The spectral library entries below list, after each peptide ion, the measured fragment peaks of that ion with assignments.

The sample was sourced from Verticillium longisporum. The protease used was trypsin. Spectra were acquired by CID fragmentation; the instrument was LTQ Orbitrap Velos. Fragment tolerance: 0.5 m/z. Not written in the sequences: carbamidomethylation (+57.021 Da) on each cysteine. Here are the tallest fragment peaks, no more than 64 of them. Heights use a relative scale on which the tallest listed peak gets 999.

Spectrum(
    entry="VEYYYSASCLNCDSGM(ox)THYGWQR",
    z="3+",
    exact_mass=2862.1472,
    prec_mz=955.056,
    mz=[347.27, 392.23, 527.27, 546.56, 555.23, 576.41, 620.08, 624.39, 672.88, 677.55, 690.38, 695.15, 709.42, 718.29, 719.30, 757.29, 770.92, 787.30, 805.38, 814.62, 857.93, 858.84, 867.44, 871.11, 873.39, 876.38, 877.51, 879.25, 910.36, 914.88, 919.19, 925.52, 927.71, 933.46, 934.28, 936.66, 937.61, 942.32, 943.39, 985.86, 994.66, 1021.20, 1029.89, 1030.66, 1064.81, 1065.66, 1073.08, 1073.71, 1078.27, 1123.07, 1145.95, 1146.73, 1154.89, 1155.58, 1227.85, 1236.70, 1239.00, 1309.12, 1317.11, 1317.98, 1318.62, 1332.41, 1345.29, 1350.47],
    intensity=[23, 34, 32, 21, 41, 30, 62, 25, 26, 33, 27, 25, 34, 93, 26, 92, 24, 58, 30, 312, 31, 22, 20, 169, 104, 94, 28, 327, 24, 21, 106, 36, 27, 36, 31, 45, 73, 84, 151, 39, 875, 45, 259, 137, 86, 22, 77, 999, 24, 27, 86, 52, 521, 482, 72, 603, 26, 62, 30, 383, 450, 20, 32, 23],
    ion=["", "b3+", "", "", "b4+", "", "", "", "", "y11++", "", "", "y5+", "b5+", "b5+ iso1", "y12++", "", "b6-H2O+", "b6+", "y13++", "", "", "", "y14++", "y21-H2O+++ or y21-NH3+++", "b7+", "b7+ iso1", "y21+++", "", "", "", "", "", "", "", "", "", "y15-H2O++ or y15-NH3++", "", "", "y16++", "", "y17++", "", "y18-H2O++ or y18-NH3++", "", "", "y18++", "", "", "y19-H2O++", "", "y19++", "", "", "y20++", "", "", "", "y21++", "", "", "b22++", "b11+"]
)
Certainty: firm

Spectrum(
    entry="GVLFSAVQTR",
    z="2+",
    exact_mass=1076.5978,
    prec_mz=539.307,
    mz=[157.15, 175.15, 225.22, 260.96, 270.14, 276.26, 357.23, 386.23, 389.28, 404.38, 410.38, 415.15, 417.21, 452.29, 453.00, 455.61, 456.57, 457.49, 459.48, 461.27, 461.96, 462.86, 476.20, 485.28, 486.37, 503.46, 504.33, 512.22, 513.29, 515.95, 520.59, 521.42, 526.21, 527.33, 528.67, 530.24, 531.07, 556.81, 557.54, 558.55, 574.42, 575.39, 639.80, 643.47, 646.15, 656.39, 661.36, 662.33, 673.77, 674.40, 720.37, 721.62, 784.33, 790.01, 790.72, 791.53, 802.39, 807.43, 808.57, 885.26, 902.82, 903.55, 913.44, 921.70],
    intensity=[18, 41, 88, 18, 117, 277, 18, 34, 111, 472, 16, 19, 202, 203, 29, 22, 30, 163, 19, 475, 26, 20, 21, 17, 49, 695, 157, 22, 25, 18, 28, 145, 35, 26, 20, 910, 123, 51, 101, 41, 445, 327, 18, 41, 41, 79, 999, 32, 40, 319, 25, 20, 23, 19, 44, 18, 244, 31, 816, 19, 18, 140, 18, 153],
    ion=["", "y1+", "", "", "b3+", "y2+", "", "y3-H2O+", "a4+", "y3+", "", "", "b4+", "y8-H2O++", "", "", "", "", "", "y8++", "", "", "", "", "", "y4+", "", "", "", "", "", "", "", "", "", "parent-H2O++", "", "", "b6-H2O+ or y5-NH3+", "", "y5+", "", "", "y6-H2O+", "", "b7-H2O+", "y6+", "y6+ iso1", "", "b7+", "", "", "", "", "", "", "b8+", "", "y7+", "", "", "b9+", "", "y8+"]
)
Certainty: firm

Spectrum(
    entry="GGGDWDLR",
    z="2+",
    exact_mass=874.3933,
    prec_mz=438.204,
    mz=[172.15, 173.13, 175.17, 201.08, 272.21, 287.21, 288.37, 295.25, 300.17, 314.90, 319.24, 322.26, 330.13, 331.40, 333.25, 352.47, 372.33, 373.28, 381.21, 385.81, 393.30, 394.34, 401.39, 402.41, 403.29, 409.78, 412.36, 415.61, 418.34, 419.62, 420.30, 420.96, 425.68, 428.65, 429.35, 430.57, 431.68, 473.22, 488.50, 502.22, 524.06, 524.89, 525.92, 535.75, 542.28, 545.37, 546.47, 552.18, 559.78, 570.35, 574.40, 575.58, 588.26, 589.35, 600.27, 603.02, 628.51, 648.47, 674.32, 675.39, 683.25, 701.36, 704.49, 761.50],
    intensity=[32, 167, 137, 196, 122, 300, 327, 56, 50, 270, 32, 34, 84, 27, 108, 28, 50, 81, 288, 46, 31, 36, 43, 43, 434, 95, 53, 43, 29, 157, 170, 88, 77, 665, 999, 37, 30, 225, 28, 34, 29, 75, 66, 113, 44, 292, 37, 31, 27, 45, 125, 27, 193, 711, 50, 48, 33, 69, 427, 122, 42, 122, 116, 198],
    ion=["b3+", "", "y1+", "", "", "b4+", "y2+", "y4++", "", "", "", "", "", "", "", "", "", "", "y6++", "", "", "", "", "", "y3+", "y7++", "", "", "", "", "", "", "", "", "parent-H2O++", "", "", "b5+", "", "", "", "", "", "", "", "", "", "", "", "b6-H2O+", "", "", "b6+", "y4+", "", "", "", "", "", "", "b7-H2O+", "b7+", "y5+", "y6+"]
)
Certainty: firm

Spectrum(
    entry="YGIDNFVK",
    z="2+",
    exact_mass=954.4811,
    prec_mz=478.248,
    mz=[136.01, 147.00, 147.94, 193.16, 221.08, 246.14, 289.14, 305.71, 333.04, 334.13, 368.28, 373.29, 381.30, 389.34, 390.23, 393.48, 400.95, 404.20, 413.41, 417.05, 425.29, 427.78, 432.22, 434.03, 437.44, 438.44, 444.92, 445.63, 446.95, 449.20, 455.56, 456.91, 459.40, 460.32, 461.33, 465.45, 468.47, 469.09, 469.95, 471.26, 490.24, 502.38, 507.31, 539.83, 546.06, 552.41, 563.18, 622.45, 629.25, 665.11, 679.41, 680.43, 692.53, 693.25, 708.45, 709.66, 710.39, 735.39, 764.35, 774.93, 791.77, 792.37, 808.22, 809.50],
    intensity=[44, 84, 41, 75, 264, 60, 85, 21, 27, 123, 67, 23, 16, 26, 15, 40, 19, 14, 17, 37, 13, 14, 25, 46, 17, 24, 64, 35, 28, 172, 57, 16, 53, 68, 29, 46, 168, 125, 77, 23, 21, 13, 338, 19, 52, 15, 20, 999, 20, 28, 26, 22, 47, 84, 18, 19, 20, 938, 23, 15, 104, 681, 18, 49],
    ion=["", "y1+", "", "a2+", "b2+", "y2+", "", "", "", "b3+", "y6++", "", "", "", "", "", "", "", "", "", "", "", "", "", "", "", "", "", "", "b4+", "", "", "", "", "", "", "", "parent-H2O++", "", "", "y4-NH3+", "", "y4+", "", "", "", "", "y5+", "", "", "", "", "", "b6-NH3+", "", "", "b6+", "y6+", "", "", "", "y7+", "", "b7+"]
)
Certainty: firm

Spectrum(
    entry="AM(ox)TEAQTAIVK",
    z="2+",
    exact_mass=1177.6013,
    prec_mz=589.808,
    mz=[175.11, 219.12, 227.20, 246.34, 306.31, 307.30, 320.33, 343.39, 359.24, 361.27, 362.45, 403.47, 404.35, 449.23, 472.05, 472.94, 474.39, 477.68, 480.72, 509.33, 511.97, 516.60, 524.59, 531.42, 532.56, 535.46, 544.20, 545.26, 549.12, 551.99, 553.21, 553.93, 555.10, 555.96, 558.29, 559.27, 563.04, 563.81, 566.31, 567.04, 571.44, 572.47, 573.33, 577.39, 578.21, 580.68, 581.46, 582.21, 659.33, 729.82, 730.52, 749.42, 802.66, 803.55, 820.38, 859.50, 873.27, 877.57, 915.42, 933.55, 960.59, 1014.70, 1032.23, 1049.26],
    intensity=[13, 16, 13, 27, 11, 20, 16, 21, 17, 270, 20, 14, 17, 14, 12, 12, 13, 15, 15, 12, 13, 19, 43, 19, 14, 22, 29, 15, 23, 14, 19, 25, 26, 13, 33, 16, 24, 32, 30, 45, 188, 110, 15, 33, 22, 999, 86, 45, 27, 13, 37, 14, 14, 12, 35, 44, 42, 14, 19, 59, 147, 19, 34, 24],
    ion=["", "", "", "y2+", "", "", "", "", "", "", "", "", "", "", "", "", "", "", "", "", "", "", "", "", "", "", "", "", "", "", "", "", "", "", "", "", "", "", "", "", "", "", "", "", "", "parent-H2O++", "", "", "y6+", "", "y7+", "", "", "", "b8+", "y8+", "", "", "", "b9+", "y9+", "", "", ""]
)
Certainty: firm

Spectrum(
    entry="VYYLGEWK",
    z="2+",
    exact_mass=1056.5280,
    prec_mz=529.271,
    mz=[174.91, 235.30, 236.22, 263.00, 331.38, 333.27, 381.20, 402.09, 415.65, 418.31, 421.88, 426.12, 427.34, 433.34, 440.58, 446.41, 457.41, 458.25, 462.59, 467.44, 468.98, 475.92, 484.32, 485.57, 492.94, 493.90, 497.95, 500.01, 501.39, 505.12, 508.57, 510.31, 511.20, 512.24, 516.46, 517.22, 518.74, 519.56, 520.48, 539.34, 540.29, 570.41, 585.21, 589.61, 590.25, 596.27, 620.87, 622.56, 632.45, 633.53, 650.40, 678.43, 680.53, 681.79, 704.66, 713.62, 714.44, 725.34, 726.40, 761.93, 762.59, 795.48, 796.38, 859.78],
    intensity=[24, 190, 26, 169, 39, 65, 18, 23, 26, 18, 25, 92, 36, 23, 26, 17, 18, 17, 67, 62, 27, 29, 42, 23, 22, 51, 23, 31, 44, 19, 17, 37, 75, 87, 28, 226, 97, 235, 156, 22, 19, 32, 16, 24, 17, 22, 20, 21, 91, 30, 18, 31, 18, 61, 73, 112, 27, 21, 32, 20, 23, 999, 139, 20],
    ion=["", "a2+", "", "b2+", "", "y2+", "", "", "", "", "", "b3+", "", "", "", "", "", "", "", "", "", "", "", "", "", "", "", "", "y4-H2O+", "", "", "", "", "", "", "", "", "y4+", "", "b4+", "", "", "", "", "", "b5+", "", "", "y5+", "y5+ iso1", "", "", "", "", "", "", "", "b6+", "", "", "", "y6+", "y6+ iso1", ""]
)
Certainty: firm